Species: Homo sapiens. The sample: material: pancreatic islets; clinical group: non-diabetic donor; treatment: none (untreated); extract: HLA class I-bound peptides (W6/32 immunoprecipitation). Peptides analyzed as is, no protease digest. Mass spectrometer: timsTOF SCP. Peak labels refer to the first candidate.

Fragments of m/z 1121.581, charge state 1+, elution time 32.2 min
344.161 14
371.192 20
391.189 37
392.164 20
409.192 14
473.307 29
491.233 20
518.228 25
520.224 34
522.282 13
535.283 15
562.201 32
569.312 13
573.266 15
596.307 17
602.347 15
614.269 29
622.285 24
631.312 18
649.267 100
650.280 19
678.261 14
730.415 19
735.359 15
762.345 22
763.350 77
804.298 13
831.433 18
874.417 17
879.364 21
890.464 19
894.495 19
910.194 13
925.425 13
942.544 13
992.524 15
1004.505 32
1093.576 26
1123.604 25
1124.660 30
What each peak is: 473.307 is y4; 602.347 is y5 +E; 730.415 is y6 +Q; 392.164 is b3 +MPY; 520.224 is b4 +Q; 649.267 is b5 +E; 762.345 is b6 +I; 890.464 is b7 +K; 1004.505 is b8 +N; 371.192 is int. QEI; 518.228 is int. PYQE; 631.312 is int. PYQEI; 650.280 is b5 13C
Sequence: MPYQEIKNV
Confidence: near certain
Modified residues: none | Molecular formula: C50H80N12O15S | Theoretical neutral mass: 1120.5587 Da | Share of listed intensity explained: 39% | Protein match: Protein diaphanous homolog 1 (DIAPH1, O60610) | Species: Homo sapiens | Neutral mass: 1120.574 Da